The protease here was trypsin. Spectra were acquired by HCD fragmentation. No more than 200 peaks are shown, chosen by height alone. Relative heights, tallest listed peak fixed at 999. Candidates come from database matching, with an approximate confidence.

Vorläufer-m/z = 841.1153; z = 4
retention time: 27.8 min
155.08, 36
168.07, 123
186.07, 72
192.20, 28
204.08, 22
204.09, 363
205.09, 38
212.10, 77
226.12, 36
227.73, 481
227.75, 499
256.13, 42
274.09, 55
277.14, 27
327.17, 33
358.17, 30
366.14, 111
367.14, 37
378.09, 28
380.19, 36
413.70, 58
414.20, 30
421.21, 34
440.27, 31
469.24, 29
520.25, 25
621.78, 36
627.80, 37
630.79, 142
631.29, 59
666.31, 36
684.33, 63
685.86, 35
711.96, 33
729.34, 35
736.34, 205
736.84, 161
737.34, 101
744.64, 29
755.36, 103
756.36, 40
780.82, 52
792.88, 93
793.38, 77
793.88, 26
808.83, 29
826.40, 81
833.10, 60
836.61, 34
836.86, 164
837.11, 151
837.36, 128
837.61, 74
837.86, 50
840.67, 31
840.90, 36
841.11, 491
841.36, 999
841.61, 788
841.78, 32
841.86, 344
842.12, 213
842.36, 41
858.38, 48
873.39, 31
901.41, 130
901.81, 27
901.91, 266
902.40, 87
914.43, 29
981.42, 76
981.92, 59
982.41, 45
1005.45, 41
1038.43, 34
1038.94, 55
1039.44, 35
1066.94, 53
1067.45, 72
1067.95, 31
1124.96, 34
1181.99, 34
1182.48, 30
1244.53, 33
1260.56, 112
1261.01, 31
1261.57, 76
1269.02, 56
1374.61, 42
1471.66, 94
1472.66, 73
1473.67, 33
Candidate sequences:
* TPGAAASGAAASSNDGNC[+57.0215]GC[+57.0215]LPNPGTFEEC[+57.0215]HRK (confidence 0.99)
Matched intensity: 66%; Measured neutral mass: 3360.432 Da; Order not fixed by the main ion series: T1-G3, S7-A9, S12-D15, G19-C20, P24-T26, E29-C30, H31-K33
Explained peaks: {"226.12": "int. PGA", "256.13": "b3", "327.17": "b4", "378.09": "int. C[+57.0215]GC[+57.0215]", "380.19": "b5-H2O", "440.27": "y3", "469.24": "b6", "621.78": "y10-H2O++", "630.79": "y10++", "631.29": "y10++ M+1", "666.31": "b9-H2O", "684.33": "b9", "729.34": "y5", "736.34": "y12++", "736.84": "y12++ M+1", "737.34": "y12++ M+2", "755.36": "b10", "756.36": "b10 M+1", "792.88": "y13++", "793.38": "y13++ M+1", "793.88": "y13++ M+2", "826.40": "b11", "836.61": "precursor-H2O++++", "836.86": "precursor-NH3++++", "837.11": "precursor-NH3++++ M+1", "837.36": "precursor-NH3++++ M+2", "837.61": "precursor-NH3++++ M+3", "841.11": "precursor++++", "841.36": "precursor++++ M+1", "841.61": "precursor++++ M+2", "841.86": "precursor++++ M+3", "858.38": "y6", "901.41": "y15++", "901.91": "y15++ M+1", "902.40": "y15++ M+2", "981.42": "y16++", "981.92": "y16++ M+1", "1005.45": "y7", "1038.43": "y17++", "1038.94": "y17++ M+1", "1039.44": "y17++ M+2", "1066.94": "y18++", "1067.45": "y18++ M+1", "1067.95": "y18++ M+2", "1260.56": "y10", "1261.57": "y10 M+1", "1374.61": "y11", "1471.66": "y12", "1472.66": "y12 M+1", "1473.67": "y12 M+2"}